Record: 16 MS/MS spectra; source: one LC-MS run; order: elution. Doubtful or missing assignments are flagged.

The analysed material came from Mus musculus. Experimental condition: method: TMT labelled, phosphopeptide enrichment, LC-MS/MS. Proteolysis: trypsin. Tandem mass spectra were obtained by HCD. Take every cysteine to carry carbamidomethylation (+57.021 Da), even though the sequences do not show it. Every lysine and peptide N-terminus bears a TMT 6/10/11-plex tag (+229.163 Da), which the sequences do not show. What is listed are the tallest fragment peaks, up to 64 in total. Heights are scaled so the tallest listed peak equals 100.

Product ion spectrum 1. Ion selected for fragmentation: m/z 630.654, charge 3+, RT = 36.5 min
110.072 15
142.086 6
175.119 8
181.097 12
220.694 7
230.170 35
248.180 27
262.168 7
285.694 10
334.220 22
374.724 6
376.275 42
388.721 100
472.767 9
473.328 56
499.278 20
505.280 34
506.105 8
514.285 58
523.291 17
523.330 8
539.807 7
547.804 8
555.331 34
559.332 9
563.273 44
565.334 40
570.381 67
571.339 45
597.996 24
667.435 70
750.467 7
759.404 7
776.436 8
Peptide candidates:
* HRPSS(ph)PAT(ph)PPPK - 0.90
* HRPS(ph)SPAT(ph)PPPK - 0.10
The peaks do not settle the modification site.
Calculated monoisotopic mass: 1888.9367 Da
Fragment assignments for the leading candidate:
- immonium H, 110.072
- whole tag, 230.170
- b2^2+, 262.168
- y3^2+, 285.694
- y4^2+, 334.220
- y1, 376.275
- b5-H3PO4^2+, 388.721
- b7-H3PO4^2+, 472.767
- y2, 473.328
- b2, 523.330
- b8-H3PO4^2+, 563.273
- y3, 570.381
- prec-H3PO4^3+, 597.996
- y4, 667.435
- y5-H3PO4, 750.467
- b5-H3PO4, 776.436

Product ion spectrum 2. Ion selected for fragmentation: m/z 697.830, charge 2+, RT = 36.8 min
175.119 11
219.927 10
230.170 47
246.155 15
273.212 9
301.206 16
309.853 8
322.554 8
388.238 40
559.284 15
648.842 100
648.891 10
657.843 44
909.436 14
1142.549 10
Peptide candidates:
* ASPSPS(ph)PSEAR - 0.70
* ASPS(ph)PSPSEAR - 0.25
The peaks do not settle the modification site.
Fragment assignments for the leading candidate:
- y1, 175.119
- whole tag, 230.170
- y2, 246.155
- a1, 273.212
- b1, 301.206
- b2, 388.238
- y5, 559.284
- prec-H3PO4^2+, 648.842
- y9-H3PO4, 909.436

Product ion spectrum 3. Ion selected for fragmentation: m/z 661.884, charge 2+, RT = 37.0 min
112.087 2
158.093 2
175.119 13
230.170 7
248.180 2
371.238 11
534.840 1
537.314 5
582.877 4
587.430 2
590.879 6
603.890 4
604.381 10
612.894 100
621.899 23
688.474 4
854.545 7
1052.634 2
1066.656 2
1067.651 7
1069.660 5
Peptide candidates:
* KTPS(ph)PVR - 0.98
Calculated monoisotopic mass: 1321.7525 Da
Fragment assignments:
- immonium R-NH3, 112.087
- y1-NH3, 158.093
- y1, 175.119
- whole tag, 230.170
- y3, 371.238
- y5-H3PO4, 537.314
- b1, 587.430
- prec-H3PO4^2+, 612.894
- b2, 688.474
- b4-H3PO4, 854.545

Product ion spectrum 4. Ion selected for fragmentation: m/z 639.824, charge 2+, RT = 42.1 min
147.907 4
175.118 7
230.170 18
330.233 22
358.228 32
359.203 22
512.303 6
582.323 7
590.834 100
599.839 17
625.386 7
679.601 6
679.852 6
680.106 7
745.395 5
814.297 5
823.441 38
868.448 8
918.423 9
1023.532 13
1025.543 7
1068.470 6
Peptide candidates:
* QPGIQS(ph)PSR - 0.98
Calculated monoisotopic mass: 1277.6332 Da
Fragment assignments:
- y1, 175.118
- whole tag, 230.170
- a1, 330.233
- b1, 358.228
- y3, 359.203
- b3, 512.303
- prec-H3PO4^2+, 590.834
- b4, 625.386
- y8-H3PO4, 823.441

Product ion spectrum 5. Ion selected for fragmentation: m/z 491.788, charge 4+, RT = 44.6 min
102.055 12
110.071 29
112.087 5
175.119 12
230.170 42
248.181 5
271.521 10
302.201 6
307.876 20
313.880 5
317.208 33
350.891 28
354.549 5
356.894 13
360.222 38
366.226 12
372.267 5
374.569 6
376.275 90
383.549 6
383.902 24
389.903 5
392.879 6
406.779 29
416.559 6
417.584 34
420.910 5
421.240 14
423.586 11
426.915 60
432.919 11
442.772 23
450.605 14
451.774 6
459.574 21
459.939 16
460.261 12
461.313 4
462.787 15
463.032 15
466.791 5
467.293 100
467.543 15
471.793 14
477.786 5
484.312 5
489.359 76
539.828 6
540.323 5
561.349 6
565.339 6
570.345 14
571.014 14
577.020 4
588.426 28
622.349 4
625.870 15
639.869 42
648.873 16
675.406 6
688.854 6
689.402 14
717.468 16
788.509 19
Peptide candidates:
* RKS(ph)HEAEVLK - 0.99
Calculated monoisotopic mass: 1963.1224 Da
Fragment assignments:
- immonium E, 102.055
- immonium H, 110.071
- immonium R-NH3, 112.087
- whole tag, 230.170
- b2^2+, 372.267
- y1, 376.275
- b5^3+, 392.879
- b3-H3PO4^2+, 406.779
- b6^3+, 416.559
- b7^3+, 459.574
- prec-H3PO4^4+, 467.293
- prec-H3PO4^4+ isotope, 467.543
- y2, 489.359
- b5-H3PO4^2+, 539.828
- y3, 588.426
- b7-H3PO4^2+, 639.869
- b7^2+, 688.854
- b8-H3PO4^2+, 689.402
- y4, 717.468
- y5, 788.509

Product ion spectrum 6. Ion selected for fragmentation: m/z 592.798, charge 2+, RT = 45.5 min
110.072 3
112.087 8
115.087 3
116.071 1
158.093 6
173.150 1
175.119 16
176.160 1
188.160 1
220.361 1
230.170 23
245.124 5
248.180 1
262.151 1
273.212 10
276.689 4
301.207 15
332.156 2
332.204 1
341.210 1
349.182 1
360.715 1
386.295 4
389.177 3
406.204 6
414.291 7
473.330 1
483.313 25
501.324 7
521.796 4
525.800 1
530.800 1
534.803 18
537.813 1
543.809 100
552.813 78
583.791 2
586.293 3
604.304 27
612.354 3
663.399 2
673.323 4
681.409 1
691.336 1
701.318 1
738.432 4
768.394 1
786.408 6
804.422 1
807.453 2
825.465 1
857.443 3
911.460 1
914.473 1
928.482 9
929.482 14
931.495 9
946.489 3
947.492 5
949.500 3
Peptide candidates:
* ALS(ph)PTGSSR - 0.99
Calculated monoisotopic mass: 1183.5801 Da
Fragment assignments:
- immonium R-NH3, 112.087
- y1-NH3, 158.093
- y1, 175.119
- whole tag, 230.170
- y2-NH3, 245.124
- y2, 262.151
- a1, 273.212
- b1, 301.207
- y3-NH3, 332.156
- y3, 349.182
- a2, 386.295
- y4-NH3, 389.177
- y4, 406.204
- b2, 414.291
- b3-H3PO4, 483.313
- prec-H3PO4^2+, 543.809
- prec-H2O^2+, 583.791
- y6-H2O, 586.293
- y6, 604.304
- y7-H3PO4, 673.323
- b5-H3PO4, 681.409
- b6-H3PO4, 738.432
- y8-H3PO4, 786.408
- b7-H3PO4, 825.465

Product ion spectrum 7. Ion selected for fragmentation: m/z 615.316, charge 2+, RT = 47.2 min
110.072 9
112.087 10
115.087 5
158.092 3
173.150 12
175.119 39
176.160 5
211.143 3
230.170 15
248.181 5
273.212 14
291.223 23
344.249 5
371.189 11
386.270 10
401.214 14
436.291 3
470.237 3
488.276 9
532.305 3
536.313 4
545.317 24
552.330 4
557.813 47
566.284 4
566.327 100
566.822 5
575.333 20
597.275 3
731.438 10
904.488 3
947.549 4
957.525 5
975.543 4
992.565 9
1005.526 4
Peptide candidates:
* RYLS(ph)PER - 0.85
Calculated monoisotopic mass: 1228.6168 Da
Fragment assignments:
- immonium R-NH3, 112.087
- y1-NH3, 158.092
- y1, 175.119
- whole tag, 230.170
- b1, 386.270
- y3, 401.214
- y4-H3PO4, 470.237
- b2-NH3, 532.305
- prec-H3PO4^2+, 566.327
- b4-H3PO4, 731.438
- b6-H3PO4, 957.525

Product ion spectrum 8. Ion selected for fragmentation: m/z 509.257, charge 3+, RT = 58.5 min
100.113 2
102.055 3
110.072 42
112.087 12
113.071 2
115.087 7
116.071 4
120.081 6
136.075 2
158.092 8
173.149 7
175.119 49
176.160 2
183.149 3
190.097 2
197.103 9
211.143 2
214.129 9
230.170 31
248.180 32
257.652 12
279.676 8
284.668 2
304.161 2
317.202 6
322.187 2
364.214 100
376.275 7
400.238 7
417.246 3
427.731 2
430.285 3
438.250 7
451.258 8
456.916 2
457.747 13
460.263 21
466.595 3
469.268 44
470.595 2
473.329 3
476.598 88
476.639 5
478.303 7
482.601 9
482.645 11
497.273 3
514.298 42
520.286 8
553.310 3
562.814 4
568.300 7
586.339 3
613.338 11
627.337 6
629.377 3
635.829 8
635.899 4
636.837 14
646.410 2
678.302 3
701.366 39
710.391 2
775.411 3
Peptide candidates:
* SISS(ph)DGRPLER - 0.60
* SIS(ph)SDGRPLER - 0.35
The peaks do not settle the modification site.
Fragment assignments for the leading candidate:
- immonium E, 102.055
- immonium R-NH3, 112.087
- y1-NH3, 158.092
- y1, 175.119
- int PL-CO, 183.149
- int PL, 211.143
- int GR, 214.129
- whole tag, 230.170
- y4^2+, 257.652
- y2, 304.161
- b1, 317.202
- y6^2+, 364.214
- y3, 417.246
- b2, 430.285
- b7-H3PO4^2+, 457.747
- prec-H3PO4^3+, 476.598
- y4-NH3, 497.273
- y4, 514.298
- b9-H3PO4^2+, 562.814
- b4-H3PO4, 586.339
- b10-H3PO4^2+, 627.337
- b5-H3PO4, 701.366
- y6-NH3, 710.391

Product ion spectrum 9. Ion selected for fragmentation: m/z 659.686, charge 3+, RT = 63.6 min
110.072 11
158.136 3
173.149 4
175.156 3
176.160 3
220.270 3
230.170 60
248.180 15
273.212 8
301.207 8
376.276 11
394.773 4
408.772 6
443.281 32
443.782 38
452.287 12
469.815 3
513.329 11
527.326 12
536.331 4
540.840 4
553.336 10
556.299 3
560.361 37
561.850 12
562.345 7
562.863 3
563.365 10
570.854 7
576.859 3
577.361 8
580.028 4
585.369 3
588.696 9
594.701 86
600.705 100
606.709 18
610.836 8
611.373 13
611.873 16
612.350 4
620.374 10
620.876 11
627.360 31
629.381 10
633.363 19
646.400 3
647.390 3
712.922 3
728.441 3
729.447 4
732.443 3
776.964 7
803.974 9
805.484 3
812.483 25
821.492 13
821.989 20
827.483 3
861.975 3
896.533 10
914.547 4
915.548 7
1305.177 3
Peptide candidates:
* AGTKS(ph)PAVS(ph)PSK - 0.98
Calculated monoisotopic mass: 1976.0353 Da
Fragment assignments:
- whole tag, 230.170
- a1, 273.212
- b1, 301.207
- y1, 376.276
- b4^2+, 408.772
- b5-H3PO4^2+, 443.281
- b7-H3PO4^2+, 527.326
- y3, 560.361
- b8-H3PO4^2+, 576.859
- y4-H3PO4, 629.381
- y5-H3PO4, 728.441
- y7-H3PO4, 896.533

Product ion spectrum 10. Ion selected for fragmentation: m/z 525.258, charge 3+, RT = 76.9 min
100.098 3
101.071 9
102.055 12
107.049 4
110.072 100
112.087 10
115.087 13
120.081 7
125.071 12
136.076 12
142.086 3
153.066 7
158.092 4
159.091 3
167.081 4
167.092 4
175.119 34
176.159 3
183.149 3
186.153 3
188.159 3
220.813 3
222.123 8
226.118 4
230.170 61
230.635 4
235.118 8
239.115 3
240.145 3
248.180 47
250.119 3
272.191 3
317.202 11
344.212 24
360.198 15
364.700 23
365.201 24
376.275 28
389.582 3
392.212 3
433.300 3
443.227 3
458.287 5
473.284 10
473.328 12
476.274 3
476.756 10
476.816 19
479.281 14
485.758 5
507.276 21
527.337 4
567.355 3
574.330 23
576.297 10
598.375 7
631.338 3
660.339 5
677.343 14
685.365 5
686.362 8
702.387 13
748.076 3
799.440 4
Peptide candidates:
* GGYST(ph)PQTLANR - 0.55
* GGYS(ph)TPQTLANR - 0.45
The peaks do not settle the modification site.
Fragment assignments for the leading candidate:
- immonium Q, 101.071
- immonium R-NH3, 112.087
- immonium Y, 136.076
- y1-NH3, 158.092
- y1, 175.119
- whole tag, 230.170
- b2, 344.212
- y3, 360.198
- y4, 473.284
- a3, 479.281
- b3, 507.276
- y5, 574.330
- b4-H2O, 576.297
- b5-H3PO4, 677.343
- y6-NH3, 685.365
- y6, 702.387
- y7, 799.440

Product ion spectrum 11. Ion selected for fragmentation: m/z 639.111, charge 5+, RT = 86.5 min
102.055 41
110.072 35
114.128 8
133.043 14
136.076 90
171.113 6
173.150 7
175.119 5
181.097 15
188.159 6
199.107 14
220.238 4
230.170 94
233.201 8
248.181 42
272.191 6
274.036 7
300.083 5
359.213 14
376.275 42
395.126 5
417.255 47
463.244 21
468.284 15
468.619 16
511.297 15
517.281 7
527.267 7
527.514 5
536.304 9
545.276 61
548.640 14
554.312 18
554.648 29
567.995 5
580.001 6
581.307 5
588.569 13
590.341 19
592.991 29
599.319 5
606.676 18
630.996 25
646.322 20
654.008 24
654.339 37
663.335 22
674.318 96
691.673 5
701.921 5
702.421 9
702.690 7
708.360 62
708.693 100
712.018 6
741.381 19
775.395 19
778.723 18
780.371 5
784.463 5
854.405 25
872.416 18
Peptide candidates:
* EGEEPTVYS(ph)DDEEPKDETARK - 0.65
* EGEEPTVY(ph)SDDEEPKDETARK - 0.30
The peaks do not settle the modification site.
Fragment assignments for the leading candidate:
- immonium E, 102.055
- immonium Y, 136.076
- whole tag, 230.170
- b1, 359.213
- y1, 376.275
- y5^2+, 417.255
- y8^3+, 468.284
- y8^3+ isotope, 468.619
- y9^3+, 511.297
- a3, 517.281
- b3-H2O, 527.267
- b3, 545.276
- y10^3+, 554.312
- y10^3+ isotope, 554.648
- y12^3+, 630.996
- a4, 646.322
- b4, 674.318
- y8^2+, 701.921
- y8^2+ isotope, 702.421
- b6-H2O, 854.405
- b6, 872.416

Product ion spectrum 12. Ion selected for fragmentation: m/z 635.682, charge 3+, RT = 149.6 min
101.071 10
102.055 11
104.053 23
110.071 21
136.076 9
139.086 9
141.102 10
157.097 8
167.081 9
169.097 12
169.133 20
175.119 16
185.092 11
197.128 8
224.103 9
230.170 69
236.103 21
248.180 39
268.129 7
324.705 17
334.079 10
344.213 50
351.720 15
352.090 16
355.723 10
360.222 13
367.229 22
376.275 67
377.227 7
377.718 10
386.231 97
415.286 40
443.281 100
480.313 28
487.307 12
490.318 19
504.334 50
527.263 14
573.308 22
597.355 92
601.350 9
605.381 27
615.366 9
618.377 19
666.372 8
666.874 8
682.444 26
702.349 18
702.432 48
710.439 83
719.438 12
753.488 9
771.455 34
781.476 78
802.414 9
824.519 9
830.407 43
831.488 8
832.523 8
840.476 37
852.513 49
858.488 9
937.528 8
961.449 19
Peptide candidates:
* NVPGLAAPSS(ph)PTQK - 0.95
Calculated monoisotopic mass: 1904.0174 Da
Fragment assignments:
- immonium Q, 101.071
- int AP-CO, 141.102
- int PS-CO, 157.097
- int PS-H2O, 167.081
- int AP, 169.097
- int VP-CO, 169.133
- int PS, 185.092
- int VP, 197.128
- whole tag, 230.170
- int PSS(ph)-H2O, 334.079
- b1, 344.213
- y4^2+, 351.720
- int PSS(ph), 352.090
- y1, 376.275
- y5-H3PO4^2+, 386.231
- a2, 415.286
- b2, 443.281
- y2-NH3, 487.307
- y2, 504.334
- y7^2+, 527.263
- b4, 597.355
- y3, 605.381
- a5, 682.444
- y4, 702.432
- b5, 710.439
- y5-H3PO4, 771.455
- b6, 781.476
- a7, 824.519
- b7, 852.513
- y6-H3PO4, 858.488

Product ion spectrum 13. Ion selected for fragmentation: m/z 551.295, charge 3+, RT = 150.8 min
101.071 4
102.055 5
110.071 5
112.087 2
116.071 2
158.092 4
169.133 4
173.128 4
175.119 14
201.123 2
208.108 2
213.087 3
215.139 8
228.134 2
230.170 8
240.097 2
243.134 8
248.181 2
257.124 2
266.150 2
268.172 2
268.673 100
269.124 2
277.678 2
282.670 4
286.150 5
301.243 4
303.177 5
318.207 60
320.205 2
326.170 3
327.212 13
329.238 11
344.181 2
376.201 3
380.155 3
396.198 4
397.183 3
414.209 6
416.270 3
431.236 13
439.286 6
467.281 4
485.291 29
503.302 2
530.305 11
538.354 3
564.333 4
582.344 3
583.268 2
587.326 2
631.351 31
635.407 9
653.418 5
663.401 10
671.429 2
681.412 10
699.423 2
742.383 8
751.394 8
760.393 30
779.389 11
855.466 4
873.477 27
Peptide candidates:
* VSS(ph)PVLETVQQR - 0.98
Calculated monoisotopic mass: 1650.8545 Da
Fragment assignments:
- immonium Q, 101.071
- immonium E, 102.055
- immonium R-NH3, 112.087
- y1-NH3, 158.092
- int TV-CO, 173.128
- y1, 175.119
- int TV, 201.123
- int LE-CO, 215.139
- int VQ, 228.134
- whole tag, 230.170
- int LE, 243.134
- int QQ, 257.124
- y2-NH3, 286.150
- a1, 301.243
- y2, 303.177
- int LET-H2O, 326.170
- b1, 329.238
- int LET, 344.181
- y3-NH3, 414.209
- b2, 416.270
- y3, 431.236
- b3-H3PO4, 485.291
- y4, 530.305
- b4-H3PO4, 582.344
- b3, 583.268
- y5, 631.351
- b5-H3PO4, 681.412
- y6-H2O, 742.383
- a5, 751.394
- y6, 760.393
- b5, 779.389
- y7-H2O, 855.466
- y7, 873.477

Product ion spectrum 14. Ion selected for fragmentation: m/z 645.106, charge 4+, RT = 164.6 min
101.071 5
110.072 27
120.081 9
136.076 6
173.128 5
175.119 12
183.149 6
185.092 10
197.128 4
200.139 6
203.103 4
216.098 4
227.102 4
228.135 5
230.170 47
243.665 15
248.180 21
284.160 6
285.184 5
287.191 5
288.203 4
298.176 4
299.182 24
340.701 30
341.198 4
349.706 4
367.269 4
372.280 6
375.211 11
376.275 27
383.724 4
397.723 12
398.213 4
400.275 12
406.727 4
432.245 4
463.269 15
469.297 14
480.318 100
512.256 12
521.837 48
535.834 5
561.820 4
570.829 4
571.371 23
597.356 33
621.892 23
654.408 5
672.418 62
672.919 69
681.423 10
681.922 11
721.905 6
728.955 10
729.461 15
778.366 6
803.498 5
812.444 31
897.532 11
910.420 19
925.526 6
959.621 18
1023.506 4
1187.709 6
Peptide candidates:
* GIS(ph)QTNLITTVT(ph)PEKK - 0.99
Calculated monoisotopic mass: 2576.3836 Da
Fragment assignments:
- immonium Q, 101.071
- int TT-H2O, 185.092
- int NL-CO, 200.139
- int TT, 203.103
- int TN, 216.098
- int PE, 227.102
- int NL, 228.135
- whole tag, 230.170
- b1, 287.191
- y2^2+, 367.269
- a2, 372.280
- y1, 376.275
- b2, 400.275
- b3-H3PO4, 469.297
- y4^2+, 480.318
- y5-H3PO4^2+, 521.837
- y5-H2O^2+, 561.820
- y5^2+, 570.829
- y6-H3PO4^2+, 571.371
- b4-H3PO4, 597.356
- y7-H3PO4^2+, 621.892
- y8-H3PO4^2+, 672.418
- y8-H3PO4^2+ isotope, 672.919
- y9-H3PO4^2+, 728.955
- y9-H3PO4^2+ isotope, 729.461
- b5-H2O, 778.366
- b6-H3PO4, 812.444
- b6, 910.420
- b7-H3PO4, 925.526
- y4, 959.621
- b7, 1023.506

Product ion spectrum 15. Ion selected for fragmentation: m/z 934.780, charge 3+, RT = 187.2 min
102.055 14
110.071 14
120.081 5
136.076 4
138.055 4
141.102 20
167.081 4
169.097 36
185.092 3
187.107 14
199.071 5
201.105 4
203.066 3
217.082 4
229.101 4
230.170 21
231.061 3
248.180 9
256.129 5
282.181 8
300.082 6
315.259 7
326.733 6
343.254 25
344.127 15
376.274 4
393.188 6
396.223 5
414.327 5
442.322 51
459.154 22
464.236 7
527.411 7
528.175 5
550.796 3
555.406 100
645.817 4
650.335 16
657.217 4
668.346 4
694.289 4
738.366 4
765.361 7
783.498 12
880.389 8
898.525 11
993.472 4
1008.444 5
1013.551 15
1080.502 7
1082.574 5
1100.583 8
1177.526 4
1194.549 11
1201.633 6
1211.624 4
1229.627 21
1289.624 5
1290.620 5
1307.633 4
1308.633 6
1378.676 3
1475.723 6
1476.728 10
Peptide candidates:
* LVLPMDDSEPALNSLDDTRHS(ph)PA - 0.90
* LVLPMDDSEPALNSLDDT(ph)RHSPA - 0.05
The peaks do not settle the modification site.
Calculated monoisotopic mass: 2801.3146 Da
Fragment assignments for the leading candidate:
- immonium E, 102.055
- immonium H, 110.071
- y2-H2O, 169.097
- y2, 187.107
- int SE-H2O, 199.071
- int PM-CO, 201.105
- int DS, 203.066
- int SE, 217.082
- int PM, 229.101
- whole tag, 230.170
- int DD, 231.061
- y3-H3PO4, 256.129
- int PAL, 282.181
- a1, 315.259
- b1, 343.254
- int PMD, 344.127
- y4-H3PO4, 393.188
- int PALN, 396.223
- a2, 414.327
- b2, 442.322
- int PMDD, 459.154
- a3, 527.411
- b3, 555.406
- y6-H3PO4, 650.335
- y14-H3PO4^2+, 738.366
- y7-H3PO4, 765.361
- b5, 783.498
- y8-H3PO4, 880.389
- b6, 898.525
- y9-H3PO4, 993.472
- b7, 1013.551
- y10-H3PO4, 1080.502
- b8-H2O, 1082.574
- b8, 1100.583
- y11-H3PO4, 1194.549
- a9, 1201.633
- b9-H2O, 1211.624
- b9, 1229.627
- y12-H3PO4, 1307.633
- y12-H3PO4 isotope, 1308.633
- y13-H3PO4, 1378.676
- y14-H3PO4, 1475.723
- y14-H3PO4 isotope, 1476.728

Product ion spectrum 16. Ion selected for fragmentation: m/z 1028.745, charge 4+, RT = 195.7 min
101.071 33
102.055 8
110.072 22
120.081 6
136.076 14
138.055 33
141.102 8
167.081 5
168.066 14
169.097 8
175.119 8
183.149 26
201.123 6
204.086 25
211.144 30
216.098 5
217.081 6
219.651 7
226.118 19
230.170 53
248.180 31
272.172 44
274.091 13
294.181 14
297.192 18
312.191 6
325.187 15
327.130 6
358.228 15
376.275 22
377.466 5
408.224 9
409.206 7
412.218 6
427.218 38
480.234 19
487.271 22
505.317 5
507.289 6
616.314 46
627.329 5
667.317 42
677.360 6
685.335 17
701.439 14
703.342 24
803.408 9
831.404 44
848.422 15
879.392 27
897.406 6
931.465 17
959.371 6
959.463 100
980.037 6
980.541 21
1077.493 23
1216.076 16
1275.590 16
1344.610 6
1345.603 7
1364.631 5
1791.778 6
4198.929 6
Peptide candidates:
* QEESQQPLTDLSPAGVTVLGAFGDS(ph)PTPTPDHEEPR - 0.65
* QEESQQPLTDLS(ph)PAGVTVLGAFGDSPTPTPDHEEPR - 0.15
The peaks do not settle the modification site.
Fragment assignments for the leading candidate:
- immonium Q, 101.071
- immonium E, 102.055
- immonium H, 110.072
- immonium F, 120.081
- int PA-CO, 141.102
- int PA, 169.097
- y1, 175.119
- int PL-CO, 183.149
- int LS, 201.123
- int PL, 211.144
- int SQ, 216.098
- int ES, 217.081
- int QP, 226.118
- whole tag, 230.170
- y2, 272.172
- int PLT-H2O, 294.181
- int PLT, 312.191
- int PAGV, 325.187
- b1, 358.228
- int PLTD, 427.218
- b2, 487.271
- b3, 616.314
- y5, 667.317
- b4-H2O, 685.335
- b4, 703.342
- a5, 803.408
- b5, 831.404
- y7, 879.392
- a6, 931.465
- b6, 959.463
- y9, 1077.493
- y11, 1275.590
- y12-H3PO4, 1344.610
- y12-H3PO4 isotope, 1345.603
- y17-H3PO4, 1791.778